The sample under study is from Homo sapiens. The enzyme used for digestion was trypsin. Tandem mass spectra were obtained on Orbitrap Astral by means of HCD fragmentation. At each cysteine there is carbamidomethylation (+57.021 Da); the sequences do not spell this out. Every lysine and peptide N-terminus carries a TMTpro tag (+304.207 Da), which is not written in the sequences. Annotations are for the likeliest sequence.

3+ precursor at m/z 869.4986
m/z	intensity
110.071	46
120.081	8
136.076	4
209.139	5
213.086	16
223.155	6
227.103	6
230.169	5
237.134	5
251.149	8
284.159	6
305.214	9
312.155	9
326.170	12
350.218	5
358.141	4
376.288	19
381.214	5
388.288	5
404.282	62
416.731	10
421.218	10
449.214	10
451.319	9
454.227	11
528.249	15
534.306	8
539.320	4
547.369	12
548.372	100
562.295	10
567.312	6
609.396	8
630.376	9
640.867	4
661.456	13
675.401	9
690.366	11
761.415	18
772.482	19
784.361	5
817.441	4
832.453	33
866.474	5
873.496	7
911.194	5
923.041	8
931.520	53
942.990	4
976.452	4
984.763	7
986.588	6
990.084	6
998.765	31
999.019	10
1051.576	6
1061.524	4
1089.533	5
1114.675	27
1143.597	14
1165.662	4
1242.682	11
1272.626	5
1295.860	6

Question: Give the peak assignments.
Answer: {"451.319": "y_1 +K", "548.372": "y_2 +P", "661.456": "y_3 +L", "1114.675": "y_7", "404.282": "b_1 +V", "630.376": "b_3 +PE", "761.415": "b_4 +M", "832.453": "b_5 +A", "931.520": "b_6 +V", "1143.597": "b_8 +PD", "690.366": "b_10 2+ +VH", "772.482": "y_4-NH3", "376.288": "a_1", "209.139": "VH-CO internal", "213.086": "PD internal", "223.155": "HL-CO internal", "227.103": "PE internal", "237.134": "VH internal", "251.149": "HL internal", "312.155": "VPD internal", "326.170": "PEV internal", "350.218": "VHL internal", "358.141": "PEM internal", "449.214": "PDVH internal", "454.227": "PEVQ internal", "528.249": "PEMAV internal", "562.295": "PDVHL internal", "567.312": "PEVQL internal", "110.071": "imm(H)", "305.214": "cleaved tag"}

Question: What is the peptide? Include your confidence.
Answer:
1. VPEMAVPDVHLPEVQLPK, probability 99%

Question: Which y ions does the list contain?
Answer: y1, y2, y3 and y7.

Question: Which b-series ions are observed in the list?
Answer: b1, b3, b4, b5, b6, b8 and b10.